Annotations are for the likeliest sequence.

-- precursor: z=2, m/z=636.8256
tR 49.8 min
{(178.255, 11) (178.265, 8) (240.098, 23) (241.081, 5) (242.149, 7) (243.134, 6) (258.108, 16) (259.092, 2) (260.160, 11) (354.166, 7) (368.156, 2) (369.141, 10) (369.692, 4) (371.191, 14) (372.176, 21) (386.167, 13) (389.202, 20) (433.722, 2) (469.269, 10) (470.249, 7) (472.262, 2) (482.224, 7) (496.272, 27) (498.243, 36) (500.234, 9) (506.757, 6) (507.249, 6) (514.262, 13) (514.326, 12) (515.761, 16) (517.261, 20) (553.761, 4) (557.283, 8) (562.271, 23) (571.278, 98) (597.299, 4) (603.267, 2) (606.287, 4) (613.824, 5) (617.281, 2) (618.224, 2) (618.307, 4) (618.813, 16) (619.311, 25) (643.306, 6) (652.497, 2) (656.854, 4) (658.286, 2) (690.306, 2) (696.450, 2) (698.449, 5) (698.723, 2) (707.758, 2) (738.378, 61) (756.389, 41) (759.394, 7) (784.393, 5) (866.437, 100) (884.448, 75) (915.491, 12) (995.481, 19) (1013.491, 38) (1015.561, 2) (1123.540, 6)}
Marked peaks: [(260.160, "y2"), (389.202, "y3"), (517.261, "y4"), (759.394, "y6"), (915.491, "y7"), (259.092, "b2"), (514.262, "b4"), (643.306, "b5"), (756.389, "b6"), (884.448, "b7"), (1013.491, "b8"), (507.249, "b8²⁺"), (571.278, "b9²⁺"), (242.149, "y2-H2O"), (243.134, "y2-NH3"), (371.191, "y3-H2O"), (372.176, "y3-NH3"), (500.234, "y4-NH3"), (241.081, "b2-H2O"), (738.378, "b6-H2O"), (369.692, "b6-H2O²⁺"), (866.437, "b7-H2O"), (433.722, "b7-H2O²⁺"), (995.481, "b8-H2O"), (498.243, "b8-H2O²⁺"), (1123.540, "b9-H2O"), (562.271, "b9-H2O²⁺"), (240.098, "internal-QE-H2O"), (258.108, "internal-QE"), (368.156, "internal-QEQ-H2O"), (386.167, "internal-QEQ")]
Putative IDs:
#1 EEVRELQEQL (confident, 99%)
Modified residues: none | Error: +0.7 ppm | Share of listed intensity explained: 76% | Bond coverage: 8 of 9 | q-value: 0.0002 | Protein match: Glial fibrillary acidic protein (GFAP, P14136) | Location: 206-215 | Measured neutral mass: 1271.637 Da | Residues the ladder does not order: none

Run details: Organism(s): Homo sapiens. Tissue lysed in CHAPS buffer; HLA-I (W6/32) and HLA-II (Tü39/L243) immunoaffinity purification, TFA elution, ultrafiltration; some ZipTip C18 desalted, others direct injection; label-free DDA on Orbitrap Fusion Lumos. Recorded for this sample: material: brain tumor tissue; clinical group: medulloblastoma; extract: HLA class I immunoprecipitation (W6/32). Data were acquired on peptides that had not been treated with a protease. Acquisition: CID on Orbitrap Fusion Lumos.